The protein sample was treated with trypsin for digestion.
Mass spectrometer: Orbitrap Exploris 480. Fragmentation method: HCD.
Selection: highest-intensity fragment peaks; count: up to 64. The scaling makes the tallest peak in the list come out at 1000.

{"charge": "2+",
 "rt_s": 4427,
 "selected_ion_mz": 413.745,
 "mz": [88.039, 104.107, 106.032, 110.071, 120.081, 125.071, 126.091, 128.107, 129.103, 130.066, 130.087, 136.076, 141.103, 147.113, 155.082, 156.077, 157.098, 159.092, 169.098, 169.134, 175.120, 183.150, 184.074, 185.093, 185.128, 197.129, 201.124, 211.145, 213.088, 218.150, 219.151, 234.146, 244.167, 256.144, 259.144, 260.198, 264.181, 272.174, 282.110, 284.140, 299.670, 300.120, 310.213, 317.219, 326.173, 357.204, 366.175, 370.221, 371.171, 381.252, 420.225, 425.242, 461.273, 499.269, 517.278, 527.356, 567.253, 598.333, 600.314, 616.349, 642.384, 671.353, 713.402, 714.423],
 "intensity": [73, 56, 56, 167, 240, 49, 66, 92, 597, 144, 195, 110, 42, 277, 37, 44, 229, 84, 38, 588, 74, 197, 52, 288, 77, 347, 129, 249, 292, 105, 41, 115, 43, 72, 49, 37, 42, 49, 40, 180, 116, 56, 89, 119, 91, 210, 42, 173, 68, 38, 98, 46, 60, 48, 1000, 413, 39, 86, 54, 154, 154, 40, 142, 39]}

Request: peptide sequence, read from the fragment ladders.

Precursor m/z = 413.745, charge = 2+, neutral mass = 825.475 Da.

Stepping through the y ions from the C-terminus, beginning from water plus a proton (19.018):
y1 147.113: +128.095 = K
y2 234.146: +87.033 = S
y3 420.225: +186.079 = W
y4 517.278: +97.053 = P
y5 616.349: +99.071 = V
y6 713.402: +97.053 = P
Interval from the last y ion to the full peptide (MH+): 113.08 = L/I

b ladder from the N-terminus, baseline proton = 1.007:
b2 211.145: +210.138 = a gap, perhaps L/I + P
b3 310.213: +99.068 = V

The sequence assigned to this spectrum is LPVPWSK, and its computed mass is 825.475 Da. The ladders do not distinguish L from I.

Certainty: 99%
Assignments: y1-H2O at 129.103; y1-NH3 at 130.087; y1 at 147.113; imm(W) at 159.092; a2 at 183.150; b2 at 211.145; y2 at 234.146; y4(2+) at 259.144; y5-H2O(2+) at 299.670; b3 at 310.213; y6(2+) at 357.204; PWS internal at 371.171; y3 at 420.225; y4-H2O at 499.269; y4 at 517.278; y5-H2O at 598.333; y5 at 616.349; y6 at 713.402